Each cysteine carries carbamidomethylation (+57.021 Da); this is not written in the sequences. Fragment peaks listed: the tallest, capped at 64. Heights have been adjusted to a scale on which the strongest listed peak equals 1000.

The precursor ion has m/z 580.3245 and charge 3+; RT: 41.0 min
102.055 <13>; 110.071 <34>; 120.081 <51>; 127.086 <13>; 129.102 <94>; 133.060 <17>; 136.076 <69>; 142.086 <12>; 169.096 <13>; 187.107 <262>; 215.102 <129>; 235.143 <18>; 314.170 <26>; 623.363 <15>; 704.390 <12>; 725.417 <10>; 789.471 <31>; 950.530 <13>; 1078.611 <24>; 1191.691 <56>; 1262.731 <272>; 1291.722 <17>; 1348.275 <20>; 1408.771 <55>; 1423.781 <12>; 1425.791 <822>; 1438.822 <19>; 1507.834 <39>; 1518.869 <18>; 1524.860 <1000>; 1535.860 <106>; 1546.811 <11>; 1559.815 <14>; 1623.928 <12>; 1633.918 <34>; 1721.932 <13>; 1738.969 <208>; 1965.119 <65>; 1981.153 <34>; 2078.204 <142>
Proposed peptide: DVVYALKRQGRTLYG (confidence 0.99)
Precursor mass error: -0.5 ppm; Bond coverage: 6 of 14
Fragment matches:
* 136.076 = imm Y
* 187.107 = a2
* 215.102 = b2
* 314.170 = b3
* 704.390 = y12-H2O^2
* 1078.611 = y9
* 1191.691 = y10
* 1262.731 = y11
* 1408.771 = y12-NH3
* 1425.791 = y12
* 1507.834 = y13-NH3
* 1524.860 = y13
* 1623.928 = y14

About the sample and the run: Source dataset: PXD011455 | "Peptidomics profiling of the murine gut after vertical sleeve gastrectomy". The analysed material came from Mus musculus. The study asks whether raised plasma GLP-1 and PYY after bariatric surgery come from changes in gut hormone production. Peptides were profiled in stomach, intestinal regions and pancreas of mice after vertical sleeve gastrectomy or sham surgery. Conditions of this sample: extract: 80% acetonitrile supernatant, HLB solid phase extraction, reduced and alkylated peptides. No protease digestion was performed before the peptides were measured. Note that the instrument was Q Exactive.